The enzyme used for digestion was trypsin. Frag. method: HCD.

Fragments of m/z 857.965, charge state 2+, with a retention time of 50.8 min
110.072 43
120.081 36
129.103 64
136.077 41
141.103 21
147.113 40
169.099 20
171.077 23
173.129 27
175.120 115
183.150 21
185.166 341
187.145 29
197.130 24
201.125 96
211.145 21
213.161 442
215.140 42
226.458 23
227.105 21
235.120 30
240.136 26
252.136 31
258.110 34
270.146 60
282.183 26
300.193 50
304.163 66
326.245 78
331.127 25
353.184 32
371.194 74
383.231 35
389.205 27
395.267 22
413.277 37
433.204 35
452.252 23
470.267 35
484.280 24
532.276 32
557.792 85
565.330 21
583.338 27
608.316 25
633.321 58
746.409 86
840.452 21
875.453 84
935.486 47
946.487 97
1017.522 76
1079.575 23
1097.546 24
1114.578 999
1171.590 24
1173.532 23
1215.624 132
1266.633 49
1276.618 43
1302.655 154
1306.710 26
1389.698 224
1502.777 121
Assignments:
175.120: y1 +R
304.163: y2 +E
433.204: y3 +E
532.276: y4 +V
633.321: y5 +T
746.409: y6 +L
875.453: y7 +E
946.487: y8 +A
1017.522: y9 +A
1114.578: y10 +P
557.792: y10(2+)
1215.624: y11 +T
608.316: y11(2+)
1302.655: y12 +S
1389.698: y13 +S
1502.777: y14 +L
213.161: b2 +LV
326.245: b3 +L
413.277: b4 +S
1097.546: y10-NH3
395.267: b4-H2O
185.166: a2
141.103: int PA-CO
169.099: int PA
173.129: int LS-CO
187.145: int LT-CO
197.130: int LT-H2O
201.125: int LS
215.140: int LT
240.136: int PAA
252.136: int TPA-H2O
270.146: int TPA
282.183: int VLS-H2O
300.193: int VLS
389.205: int LSST
Interpretation: LVLSSTPAAELTVEER (confidence 0.99)
Calculated mass: 1713.9149 Da; Precursor neutral mass: 1713.915 Da; Residues whose order the peaks leave open: L1-V2